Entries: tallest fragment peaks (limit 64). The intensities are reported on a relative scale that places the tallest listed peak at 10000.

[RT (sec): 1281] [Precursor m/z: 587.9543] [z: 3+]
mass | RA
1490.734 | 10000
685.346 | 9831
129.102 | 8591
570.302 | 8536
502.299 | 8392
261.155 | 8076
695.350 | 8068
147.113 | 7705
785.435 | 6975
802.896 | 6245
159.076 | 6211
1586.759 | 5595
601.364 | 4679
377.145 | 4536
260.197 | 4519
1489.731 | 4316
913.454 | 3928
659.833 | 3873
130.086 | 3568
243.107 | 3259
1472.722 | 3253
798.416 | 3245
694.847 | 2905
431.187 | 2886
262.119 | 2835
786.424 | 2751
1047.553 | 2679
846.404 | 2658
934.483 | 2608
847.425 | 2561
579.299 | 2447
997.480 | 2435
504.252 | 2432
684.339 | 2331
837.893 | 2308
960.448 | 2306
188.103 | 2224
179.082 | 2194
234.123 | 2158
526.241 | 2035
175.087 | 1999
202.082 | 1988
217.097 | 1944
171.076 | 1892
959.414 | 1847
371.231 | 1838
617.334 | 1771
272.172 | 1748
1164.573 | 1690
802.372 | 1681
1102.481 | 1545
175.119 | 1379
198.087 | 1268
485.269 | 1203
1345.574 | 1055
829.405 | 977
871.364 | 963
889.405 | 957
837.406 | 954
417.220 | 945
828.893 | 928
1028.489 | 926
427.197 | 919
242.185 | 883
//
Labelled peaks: 147.113 = y1 +K, 260.197 = y2 +L, 502.299 = y4 +NQ, 601.364 = y5 +V, 694.847 = y11^2+, 1489.731 = y12 +T, 159.076 = b2 +AS, 959.414 = b9, 129.102 = y1-H2O, 130.086 = y1-NH3, 242.185 = y2-H2O, 371.231 = y3-NH3, 485.269 = y4-NH3, 1472.722 = y12-NH3, 1586.759 = y13-NH3, 427.197 = b5-H2O
Ranked matches:
  ASNTAERDNW(ox)VNQLK (confidence 0.75)
  anything else (confidence 0.25)
Neutral mass: 1760.841 Da

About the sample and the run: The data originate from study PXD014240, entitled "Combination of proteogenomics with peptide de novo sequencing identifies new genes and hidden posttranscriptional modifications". Sample: Sordaria macrospora. Recorded for this sample: strain: R19027 (wild type); genotype: wild type; genome: PRJNA391581; material: mycelium; time: 7 days; medium: BMM liquid medium; method: trypsin digestion, pH 8. Enzyme used for proteolysis: trypsin.